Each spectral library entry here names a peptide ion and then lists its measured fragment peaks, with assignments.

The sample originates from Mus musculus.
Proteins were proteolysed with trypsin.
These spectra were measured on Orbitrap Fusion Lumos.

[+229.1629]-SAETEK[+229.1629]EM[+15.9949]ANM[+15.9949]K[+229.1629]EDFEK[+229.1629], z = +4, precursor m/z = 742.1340
173.1493 [2]
176.1593 [2]
178.3234 [8]
230.1698 [17] (whole tag)
247.1964 [4]
248.1804 [2]
273.2120 [2]
289.2071 [2] (a_1)
301.2435 [3]
303.1772 [5]
315.1864 [2]
317.2022 [2] (b_1)
376.2753 [5] (y_1)
388.2395 [2] (b_2)
505.3171 [2] (y_2)
517.2808 [3] (b_3)
538.8204 [2]
546.3079 [4]
552.8183 [2] (b_6^2+)
574.3390 [1]
603.3419 [7]
617.3395 [4] (b_7^2+)
627.3599 [3] (y_6^2+)
640.3506 [2]
652.3860 [12] (y_3)
658.8584 [1]
659.3928 [1]
668.3752 [1]
668.8787 [22] (y_7-CH4SO^2+)
685.3737 [2]
688.8739 [3]
689.1260 [2]
690.8574 [2] (b_8^2+)
691.3685 [1]
693.3535 [2]
694.3764 [3]
698.0546 [2]
700.3741 [1]
700.8781 [9] (y_7^2+)
703.3813 [3]
704.8746 [2]
705.1255 [3]
705.8823 [2]
709.4117 [2]
709.7422 [4]
710.1334 [7]
710.3843 [71]
710.6347 [57]
712.3764 [1]
718.3806 [1]
719.3845 [2]
719.6277 [1]
721.6315 [3]
721.8814 [10]
722.1318 [6]
725.8811 [2]
726.1346 [18] (parent-CH4SO^4+)
726.3840 [100]
726.6343 [65]
727.0739 [1]
728.4128 [3]
729.7171 [7]
733.3897 [4]
733.6382 [3]
735.3860 [1]
737.6300 [3] (parent-H2O^4+)
737.8884 [12]
738.1340 [5]
746.4235 [3]
747.3709 [3] (b_5)
751.0498 [6]
751.8896 [19]
767.4116 [3] (y_4)
769.8907 [4]
772.3826 [3]
783.8884 [8]
796.0842 [1]
803.4285 [2]
817.4163 [2]
818.0875 [2]
842.0907 [2]
849.0909 [2]
870.4546 [3]
885.1188 [2]
888.4602 [2]
889.1282 [1]
891.7876 [4]
894.1343 [6]
894.4676 [12]
896.4544 [2] (y_5)
907.1177 [2]
909.7938 [2]
913.1204 [2]
915.4683 [7]
937.1320 [6]
955.9451 [2]
1179.6255 [2]
1262.6349 [2]
1294.6316 [1]
1345.6405 [1]
How sure: confident, 99%